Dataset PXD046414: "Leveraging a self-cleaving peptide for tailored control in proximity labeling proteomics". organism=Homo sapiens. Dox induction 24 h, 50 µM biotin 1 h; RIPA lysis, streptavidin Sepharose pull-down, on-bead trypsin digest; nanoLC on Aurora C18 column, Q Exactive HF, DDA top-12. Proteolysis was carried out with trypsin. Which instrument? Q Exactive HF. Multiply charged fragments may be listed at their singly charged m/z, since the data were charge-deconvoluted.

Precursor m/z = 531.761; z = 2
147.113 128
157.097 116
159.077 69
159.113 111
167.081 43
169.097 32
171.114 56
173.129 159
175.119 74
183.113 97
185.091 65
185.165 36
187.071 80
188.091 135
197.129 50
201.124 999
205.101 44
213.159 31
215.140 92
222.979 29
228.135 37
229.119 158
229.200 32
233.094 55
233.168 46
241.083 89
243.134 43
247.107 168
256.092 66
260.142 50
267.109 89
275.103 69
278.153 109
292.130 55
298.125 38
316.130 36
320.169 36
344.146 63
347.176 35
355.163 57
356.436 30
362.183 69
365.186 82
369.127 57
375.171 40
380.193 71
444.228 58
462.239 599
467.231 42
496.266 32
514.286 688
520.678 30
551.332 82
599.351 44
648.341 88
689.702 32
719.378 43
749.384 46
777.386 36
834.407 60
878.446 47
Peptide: DLDASVPSMK
Certainty: 99%
Mods: none | Formula: C44H75N11O17S | Monoisotopic mass: 1061.5063 Da | Explained intensity: 42% | Bond coverage: 7 of 9 | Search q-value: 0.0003 | Source protein: Neuroblast differentiation-associated protein AHNAK (AHNAK, Q09666) | Location: 5314-5323 | Observed mass: 1061.507 Da | Termini: one end was not made by the enzyme | Residues the ladder does not order: D1-L2, S5-V6
Assigned peaks: y1 +K at 147.11 | y2 +M at 278.15 | y3 +S at 365.19 | y4 +P at 462.24 | y6 +SV at 648.34 | y7 +A at 719.38 | y8 +D at 834.41 | b2 +DL at 229.12 | b3 +D at 344.15 | y2-H2O at 260.14 | y3-H2O at 347.18 | y4-H2O at 444.23 | a2 at 201.12 | internal PSM-H2O at 298.13 | internal PSM at 316.13